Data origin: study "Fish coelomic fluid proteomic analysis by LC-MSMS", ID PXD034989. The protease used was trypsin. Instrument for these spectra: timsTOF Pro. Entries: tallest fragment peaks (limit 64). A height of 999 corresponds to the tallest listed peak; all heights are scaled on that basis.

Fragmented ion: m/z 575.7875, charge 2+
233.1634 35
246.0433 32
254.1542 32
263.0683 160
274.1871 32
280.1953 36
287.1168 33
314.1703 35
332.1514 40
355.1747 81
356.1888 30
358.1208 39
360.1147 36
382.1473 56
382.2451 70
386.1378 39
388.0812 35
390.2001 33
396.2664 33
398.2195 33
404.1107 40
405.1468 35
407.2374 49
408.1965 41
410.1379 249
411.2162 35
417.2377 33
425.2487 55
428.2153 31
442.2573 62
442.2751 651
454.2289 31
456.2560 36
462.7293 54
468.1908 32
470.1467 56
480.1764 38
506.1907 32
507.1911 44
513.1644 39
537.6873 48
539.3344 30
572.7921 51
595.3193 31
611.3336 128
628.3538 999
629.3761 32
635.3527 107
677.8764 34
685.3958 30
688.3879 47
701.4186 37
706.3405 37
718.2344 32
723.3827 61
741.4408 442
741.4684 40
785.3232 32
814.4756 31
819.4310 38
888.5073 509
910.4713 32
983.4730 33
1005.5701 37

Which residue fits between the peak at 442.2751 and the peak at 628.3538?
Observed difference: 186.0787. Matching residue: tryptophan (W). Residue mass: 186.0793.

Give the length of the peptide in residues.
A total of 9 residues.

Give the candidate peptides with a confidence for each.
DM[+15.9949]FLWPAVR
Match confidence: 0.99

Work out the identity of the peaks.
263.07,b2+
274.19,y2+
355.17,int(WPA)
382.15,a3+
408.20,int(M[+15.9949]FL)
410.14,b3+
425.25,y4-NH3+
442.28,y4+
611.33,y5-NH3+
628.35,y5+
741.44,y6+
888.51,y7+

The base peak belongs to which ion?
The ion at m/z 628.3538 is y5+, corresponding to the last 5 residues (WPAVR), charge 1+.

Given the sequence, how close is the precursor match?
The error is -3.2 ppm, given a calculated m/z of 575.7893.

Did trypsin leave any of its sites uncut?
Zero missed sites.